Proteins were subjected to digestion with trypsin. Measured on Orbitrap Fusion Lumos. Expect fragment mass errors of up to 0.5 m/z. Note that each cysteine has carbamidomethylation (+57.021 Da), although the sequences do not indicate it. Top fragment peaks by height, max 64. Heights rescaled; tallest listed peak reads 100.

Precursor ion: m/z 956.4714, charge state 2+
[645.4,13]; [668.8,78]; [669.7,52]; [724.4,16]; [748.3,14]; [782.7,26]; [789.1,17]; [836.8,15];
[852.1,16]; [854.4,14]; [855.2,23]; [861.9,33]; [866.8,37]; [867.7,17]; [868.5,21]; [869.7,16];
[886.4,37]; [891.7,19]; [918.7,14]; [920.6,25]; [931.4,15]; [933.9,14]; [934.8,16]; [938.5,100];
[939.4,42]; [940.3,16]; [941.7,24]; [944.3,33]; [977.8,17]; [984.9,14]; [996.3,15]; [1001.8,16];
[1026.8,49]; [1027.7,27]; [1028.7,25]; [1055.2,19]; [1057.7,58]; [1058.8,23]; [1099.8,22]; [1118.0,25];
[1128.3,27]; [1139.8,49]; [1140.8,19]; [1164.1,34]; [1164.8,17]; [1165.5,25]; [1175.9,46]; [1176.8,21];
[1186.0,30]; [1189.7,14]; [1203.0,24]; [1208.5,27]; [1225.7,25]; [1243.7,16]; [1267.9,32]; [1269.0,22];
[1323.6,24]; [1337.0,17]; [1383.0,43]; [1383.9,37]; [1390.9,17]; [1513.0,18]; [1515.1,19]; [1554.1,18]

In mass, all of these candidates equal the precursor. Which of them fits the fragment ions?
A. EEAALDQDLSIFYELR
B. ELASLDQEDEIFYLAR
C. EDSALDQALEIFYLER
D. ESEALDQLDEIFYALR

Choose D, ESEALDQLDEIFYALR.

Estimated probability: 0.99
What each peak is:
782.7	y6
1026.8	y8
1139.8	y9
1267.9	y10
1383.0	y11
645.4	b6
886.4	b8
1001.8	b9
1243.7	b11
1390.9	b12
1225.7	b11-H2O
1027.7	y8 isotope
1140.8	y9 isotope
1269.0	y10 isotope
1383.9	y11 isotope